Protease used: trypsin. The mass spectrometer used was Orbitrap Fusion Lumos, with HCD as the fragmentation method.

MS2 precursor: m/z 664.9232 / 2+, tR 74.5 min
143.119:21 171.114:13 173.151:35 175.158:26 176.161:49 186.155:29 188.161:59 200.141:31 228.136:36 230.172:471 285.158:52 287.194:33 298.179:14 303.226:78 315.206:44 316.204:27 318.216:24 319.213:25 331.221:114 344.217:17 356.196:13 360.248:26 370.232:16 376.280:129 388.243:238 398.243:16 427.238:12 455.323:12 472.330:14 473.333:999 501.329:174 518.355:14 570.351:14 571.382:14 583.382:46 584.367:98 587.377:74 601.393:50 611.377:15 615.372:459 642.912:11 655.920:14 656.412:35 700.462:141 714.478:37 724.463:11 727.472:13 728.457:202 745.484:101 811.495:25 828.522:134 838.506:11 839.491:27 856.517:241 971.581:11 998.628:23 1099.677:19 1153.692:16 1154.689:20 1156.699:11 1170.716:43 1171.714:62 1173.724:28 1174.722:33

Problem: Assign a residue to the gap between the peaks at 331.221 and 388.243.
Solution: The step is 57.022; glycine (G) has residue mass 57.021 and matches it.

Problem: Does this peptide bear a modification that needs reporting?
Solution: Yes; a TMT 6/10/11-plex tag on the N-terminus and a TMT 6/10/11-plex tag on K8.

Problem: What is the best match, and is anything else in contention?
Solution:
#1 [TMT6plex]-TGINLQPK[TMT6plex] | 0.99

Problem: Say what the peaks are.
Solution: {"y1 +K[TMT6plex]": 376.280, "y2 +P": 473.333, "y3 +Q": 601.393, "y4 +L": 714.478, "y5 +N": 828.522, "y7 +GI": 998.628, "b1 +[TMT6plex]-T": 331.221, "b2 +G": 388.243, "b3 +I": 501.329, "b4 +N": 615.372, "b5 +L": 728.457, "b6 +Q": 856.517, "y2-H2O": 455.323, "y3-H2O": 583.382, "y3-NH3": 584.367, "y5-NH3": 811.495, "b2-H2O": 370.232, "b6-H2O": 838.506, "b6-NH3": 839.491, "a1": 303.226, "a2": 360.248, "a4": 587.377, "a5": 700.462, "prec-H2O^2": 655.920, "prec-NH3^2": 656.412, "int(GI-CO)": 143.119, "int(GI)": 171.114, "int(IN-CO)": 200.141, "int(IN)": 228.136, "int(GIN)": 285.158, "int(NLQ)": 356.196, "int(GINL)": 398.243, "whole tag": 230.172}

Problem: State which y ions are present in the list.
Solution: y1, y2, y3, y4, y5 and y7.